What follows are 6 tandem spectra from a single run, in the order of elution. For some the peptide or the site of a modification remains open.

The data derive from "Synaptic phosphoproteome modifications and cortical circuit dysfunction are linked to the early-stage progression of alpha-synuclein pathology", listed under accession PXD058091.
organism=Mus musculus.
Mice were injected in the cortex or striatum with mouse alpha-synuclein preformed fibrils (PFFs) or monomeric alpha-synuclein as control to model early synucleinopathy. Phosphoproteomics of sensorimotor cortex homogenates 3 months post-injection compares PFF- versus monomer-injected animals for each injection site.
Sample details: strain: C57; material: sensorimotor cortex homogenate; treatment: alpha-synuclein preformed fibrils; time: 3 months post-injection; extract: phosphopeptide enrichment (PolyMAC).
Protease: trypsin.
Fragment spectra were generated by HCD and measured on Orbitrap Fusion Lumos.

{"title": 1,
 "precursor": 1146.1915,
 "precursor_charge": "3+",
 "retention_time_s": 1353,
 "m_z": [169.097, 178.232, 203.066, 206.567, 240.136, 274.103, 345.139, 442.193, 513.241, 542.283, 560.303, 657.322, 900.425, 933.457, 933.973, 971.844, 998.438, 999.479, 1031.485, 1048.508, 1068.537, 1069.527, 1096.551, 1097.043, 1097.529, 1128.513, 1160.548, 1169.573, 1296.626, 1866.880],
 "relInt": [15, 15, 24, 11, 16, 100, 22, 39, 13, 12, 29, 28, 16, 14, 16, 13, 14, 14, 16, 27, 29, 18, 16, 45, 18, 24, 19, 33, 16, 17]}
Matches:
* SDAAPAASDSKPSSAEPAPSSKETPAAS(ph)EAPSSAAK as its M+1 isotope - low
* SDAAPAASDSKPSSAEPAPSSKETPAASEAPSS(ph)AAK as its M+1 isotope - very low
* SDAAPAASDSKPSSAEPAPSSKETPAASEAPS(ph)SAAK as its M+1 isotope - very low
* SDAAPAASDSKPSSAEPAPSSKET(ph)PAASEAPSSAAK as its M+1 isotope - very low
Fragment annotation under the best match:
mz,ion
169.10,internal AP
203.07,b2
240.14,internal AAP
274.10,b3
345.14,b4
442.19,b5
560.30,y6
933.46,y20-H3PO4 2+
1068.54,y12-H3PO4
1169.57,y13-H3PO4

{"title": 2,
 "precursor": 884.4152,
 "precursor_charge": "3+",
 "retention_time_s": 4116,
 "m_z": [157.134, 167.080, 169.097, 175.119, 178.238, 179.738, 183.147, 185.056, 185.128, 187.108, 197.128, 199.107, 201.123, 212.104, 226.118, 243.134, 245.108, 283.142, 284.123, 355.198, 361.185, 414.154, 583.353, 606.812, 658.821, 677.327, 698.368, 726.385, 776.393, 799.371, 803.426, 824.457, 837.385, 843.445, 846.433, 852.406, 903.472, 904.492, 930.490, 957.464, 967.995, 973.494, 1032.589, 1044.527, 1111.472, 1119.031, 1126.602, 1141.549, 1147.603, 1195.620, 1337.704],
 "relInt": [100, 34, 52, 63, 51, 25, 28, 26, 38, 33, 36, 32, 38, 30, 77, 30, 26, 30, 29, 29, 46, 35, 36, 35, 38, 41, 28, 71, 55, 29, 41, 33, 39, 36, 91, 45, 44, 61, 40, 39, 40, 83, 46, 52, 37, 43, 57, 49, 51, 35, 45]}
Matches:
* ALSDS(ph)YELSTDLQDKKVEMLER as its M+1 isotope - very low
* ALS(ph)DSYELSTDLQDKKVEMLER as its M+1 isotope - very low
* ALSDSY(ph)ELSTDLQDKKVEMLER as its M+1 isotope - very low
* ALS(ph)DSYELSTDLQ(deam)DKKVEMLER - very low
Fragment annotation under the best match:
mz,ion
157.13,a2
175.12,y1
185.13,b2
677.33,y5
776.39,y6
846.43,y14 2+
904.49,y7
1032.59,y8
1147.60,y9

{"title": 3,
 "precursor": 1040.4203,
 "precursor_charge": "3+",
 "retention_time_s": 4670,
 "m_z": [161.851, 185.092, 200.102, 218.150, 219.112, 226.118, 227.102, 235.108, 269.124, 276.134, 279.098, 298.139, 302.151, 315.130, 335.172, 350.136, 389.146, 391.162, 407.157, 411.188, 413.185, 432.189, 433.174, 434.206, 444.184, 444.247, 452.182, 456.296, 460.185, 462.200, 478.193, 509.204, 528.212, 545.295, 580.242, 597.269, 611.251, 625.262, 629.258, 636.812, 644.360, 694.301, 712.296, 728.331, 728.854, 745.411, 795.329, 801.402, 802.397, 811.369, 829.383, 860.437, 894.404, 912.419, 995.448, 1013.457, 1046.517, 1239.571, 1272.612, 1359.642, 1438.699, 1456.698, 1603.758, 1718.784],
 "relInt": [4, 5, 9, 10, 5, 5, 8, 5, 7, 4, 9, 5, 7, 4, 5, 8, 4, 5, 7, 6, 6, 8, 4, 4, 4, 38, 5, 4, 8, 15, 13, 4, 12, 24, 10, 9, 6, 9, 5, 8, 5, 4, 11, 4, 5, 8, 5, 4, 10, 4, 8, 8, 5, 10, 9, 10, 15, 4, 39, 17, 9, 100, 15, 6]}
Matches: no reliable match

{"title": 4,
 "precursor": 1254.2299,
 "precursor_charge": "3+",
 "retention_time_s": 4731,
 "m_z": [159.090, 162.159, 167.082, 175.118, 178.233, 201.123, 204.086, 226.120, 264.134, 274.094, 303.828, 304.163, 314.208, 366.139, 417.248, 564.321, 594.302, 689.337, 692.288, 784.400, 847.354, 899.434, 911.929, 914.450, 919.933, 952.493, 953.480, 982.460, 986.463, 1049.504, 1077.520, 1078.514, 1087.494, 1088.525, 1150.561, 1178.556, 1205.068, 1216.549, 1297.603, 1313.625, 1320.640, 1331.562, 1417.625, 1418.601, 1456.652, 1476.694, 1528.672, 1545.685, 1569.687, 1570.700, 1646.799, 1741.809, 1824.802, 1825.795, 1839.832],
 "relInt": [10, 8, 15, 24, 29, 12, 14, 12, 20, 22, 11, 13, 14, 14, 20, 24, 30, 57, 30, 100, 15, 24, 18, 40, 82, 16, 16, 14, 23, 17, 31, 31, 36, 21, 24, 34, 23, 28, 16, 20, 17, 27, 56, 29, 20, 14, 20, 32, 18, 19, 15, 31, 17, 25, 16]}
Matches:
* RPYTGNPQYTYNNWSPPVQSNET(ph)SN(deam)GYFLER - high
Fragment annotation:
mz,ion
159.09,imm W
175.12,y1
304.16,y2
417.25,y3
564.32,y4
689.34,b6
784.40,y6
899.43,y7
914.45,b8
986.46,y8
1077.52,b9
1078.51,b9 13C
1178.56,b10
1297.60,b22 2+
1569.69,b13
1570.70,b13 13C
1824.80,b15-H2O
1825.80,b15-NH3

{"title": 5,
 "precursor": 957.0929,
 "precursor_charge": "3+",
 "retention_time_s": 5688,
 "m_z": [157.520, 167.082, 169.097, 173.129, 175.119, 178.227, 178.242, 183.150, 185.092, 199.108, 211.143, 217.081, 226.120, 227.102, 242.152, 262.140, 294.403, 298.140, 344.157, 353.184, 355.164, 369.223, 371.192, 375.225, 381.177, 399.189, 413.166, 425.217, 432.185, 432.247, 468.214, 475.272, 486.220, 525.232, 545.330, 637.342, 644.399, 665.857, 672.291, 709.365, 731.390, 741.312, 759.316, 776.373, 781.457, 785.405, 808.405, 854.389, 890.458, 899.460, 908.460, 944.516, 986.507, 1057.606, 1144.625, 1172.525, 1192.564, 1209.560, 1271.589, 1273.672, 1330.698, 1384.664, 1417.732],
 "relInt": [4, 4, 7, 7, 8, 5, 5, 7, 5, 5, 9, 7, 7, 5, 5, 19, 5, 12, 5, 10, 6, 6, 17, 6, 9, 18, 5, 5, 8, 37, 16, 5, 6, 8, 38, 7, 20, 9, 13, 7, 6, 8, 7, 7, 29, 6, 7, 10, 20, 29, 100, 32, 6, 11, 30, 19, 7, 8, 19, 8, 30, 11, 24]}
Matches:
* M(ox)ADQRQRS(ph)LS(ph)TSGESLYHVLGLDK as its M+2 isotope - very low
* M(ox)ADQ(deam)RQRS(ph)LS(ph)TSGESLYHVLGLDK as its M+1 isotope - very low
* M(ox)ADQRQ(deam)RS(ph)LS(ph)TSGESLYHVLGLDK as its M+1 isotope - very low
* M(ox)ADQRQRS(ph)LST(ph)SGESLYHVLGLDK as its M+2 isotope - very low
Fragment annotation under the best match:
mz,ion
262.14,y2
375.23,y3
432.25,y4
545.33,y5
637.34,y11 2+
644.40,y6
665.86,y12 2+
709.37,y13 2+
781.46,y7
944.52,y8
1057.61,y9
1144.63,y10
1273.67,y11
1330.70,y12
1417.73,y13

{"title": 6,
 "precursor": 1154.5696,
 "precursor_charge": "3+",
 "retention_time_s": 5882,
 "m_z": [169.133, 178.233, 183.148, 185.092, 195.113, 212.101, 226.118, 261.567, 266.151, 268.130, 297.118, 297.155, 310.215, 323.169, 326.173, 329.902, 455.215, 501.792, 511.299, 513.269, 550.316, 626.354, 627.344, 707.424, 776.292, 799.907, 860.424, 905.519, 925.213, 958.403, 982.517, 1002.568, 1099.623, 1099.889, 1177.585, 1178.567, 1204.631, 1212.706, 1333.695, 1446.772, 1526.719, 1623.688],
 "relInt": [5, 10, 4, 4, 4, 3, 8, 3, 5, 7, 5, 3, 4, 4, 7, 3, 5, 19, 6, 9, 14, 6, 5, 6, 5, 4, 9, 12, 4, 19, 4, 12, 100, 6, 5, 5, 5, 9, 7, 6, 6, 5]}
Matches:
* HGLS(ph)SVDS(ph)LPLDELPSTVQ(deam)LLPPPTPVPAPAR - very low
* HGLS(ph)SVDS(ph)LPLDELPSTVQLLPPPTPVPAPAR as its M+1 isotope - very low
* HGLSS(ph)VDS(ph)LPLDELPSTVQLLPPPTPVPAPAR as its M+1 isotope - very low
Fragment annotation under the best match:
mz,ion
185.09,internal PS
195.11,internal PP
266.15,internal PAP
326.17,internal PLD
455.22,internal PLDE
501.79,y10 2+
511.30,y5
550.32,y11 2+
707.42,y7
776.29,b7
905.52,y9
958.40,b9-H3PO4
1002.57,y10
1099.62,y11
1212.71,y12
1623.69,b14